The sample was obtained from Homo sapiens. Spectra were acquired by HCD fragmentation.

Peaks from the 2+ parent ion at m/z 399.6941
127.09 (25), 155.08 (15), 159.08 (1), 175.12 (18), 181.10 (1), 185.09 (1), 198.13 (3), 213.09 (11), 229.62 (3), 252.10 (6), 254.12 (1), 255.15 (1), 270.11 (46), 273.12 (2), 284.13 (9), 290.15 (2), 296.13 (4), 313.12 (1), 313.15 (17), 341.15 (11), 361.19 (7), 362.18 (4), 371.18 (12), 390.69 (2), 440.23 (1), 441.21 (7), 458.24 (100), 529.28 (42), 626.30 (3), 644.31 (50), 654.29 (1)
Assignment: GPDAPADR, 99%
Elemental formula: C32H51N11O13
Theoretical neutral mass: 797.3668 Da
Precursor mass error: +8.6 ppm
Bond coverage: 7 of 7
Species: Homo sapiens
Observed mass: 797.374 Da
Assignments:
y4+: 458.24
y6+: 644.31
b3+: 270.11
y5+: 529.28
a2+: 127.09
y1+: 175.12
a4+: 313.15
b2+: 155.08
y7++: 371.18
PD internal: 213.09
b4+: 341.15
PDA internal: 284.13
y3+: 361.19
y4-NH3+: 441.21
b3-H2O+: 252.10
y7-H2O++: 362.18
y6-H2O+: 626.30
y4++: 229.62
y2-NH3+: 273.12
y2+: 290.15
prec-H2O++: 390.69
y4-H2O+: 440.23
PD-CO internal: 185.09